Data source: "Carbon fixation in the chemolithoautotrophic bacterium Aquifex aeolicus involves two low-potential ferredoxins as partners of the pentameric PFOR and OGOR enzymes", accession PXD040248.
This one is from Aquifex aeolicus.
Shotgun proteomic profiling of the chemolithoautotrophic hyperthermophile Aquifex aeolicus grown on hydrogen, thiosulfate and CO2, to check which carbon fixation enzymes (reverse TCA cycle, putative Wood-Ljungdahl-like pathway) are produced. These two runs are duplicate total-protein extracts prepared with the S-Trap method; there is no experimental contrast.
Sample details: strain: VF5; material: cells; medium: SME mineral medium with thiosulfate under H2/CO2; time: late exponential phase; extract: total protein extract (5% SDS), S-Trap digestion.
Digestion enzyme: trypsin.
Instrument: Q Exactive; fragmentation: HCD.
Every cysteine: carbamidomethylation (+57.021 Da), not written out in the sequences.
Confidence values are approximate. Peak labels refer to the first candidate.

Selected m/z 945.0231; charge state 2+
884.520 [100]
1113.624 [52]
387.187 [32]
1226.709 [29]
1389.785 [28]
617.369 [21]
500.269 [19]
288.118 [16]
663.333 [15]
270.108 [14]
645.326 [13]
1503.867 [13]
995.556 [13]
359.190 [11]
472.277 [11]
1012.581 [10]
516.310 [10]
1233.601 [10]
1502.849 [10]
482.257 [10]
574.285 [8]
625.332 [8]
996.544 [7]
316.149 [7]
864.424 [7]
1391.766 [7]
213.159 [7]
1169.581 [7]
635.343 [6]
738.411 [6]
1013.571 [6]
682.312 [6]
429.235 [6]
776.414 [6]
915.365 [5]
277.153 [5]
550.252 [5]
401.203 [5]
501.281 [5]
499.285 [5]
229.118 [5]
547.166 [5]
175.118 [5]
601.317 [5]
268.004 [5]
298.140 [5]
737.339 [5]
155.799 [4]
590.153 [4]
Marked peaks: y(4) at 516.310, y(5) +T at 617.369, y(8) +PAV at 884.520, y(9) +Q at 1012.581, y(10) +T at 1113.624, y(11) +I at 1226.709, y(12) +Y at 1389.785, y(13) +L at 1502.849, b(3) +ASE at 288.118, b(4) +V at 387.187, b(5) +L at 500.269, b(6) +Y at 663.333, b(7) +I at 776.414, y(4)-NH3 at 499.285, y(9)-NH3 at 995.556, b(3)-H2O at 270.108, b(5)-H2O at 482.257, b(6)-H2O at 645.326, a(4) at 359.190, a(5) at 472.277, a(6) at 635.343, internal VL at 213.159, internal EV at 229.118, internal LY at 277.153, internal SEV-H2O at 298.140, internal SEV at 316.149, internal SEVL at 429.235, internal PAVTQQ at 625.332
Likeliest peptide: ASEVLYITQPAVTQQIK (prob. 99%)
PTMs: none
Monoisotopic mass: 1888.0306 Da
Precursor mass error: +0.6 ppm
Explained intensity: 78%
Protein match: Transcriptional regulator (LysR family) (lysR1, O66882)
Organism: Aquifex aeolicus
Order not fixed by the main ion series: A1-E3, P10-V12, Q14-K17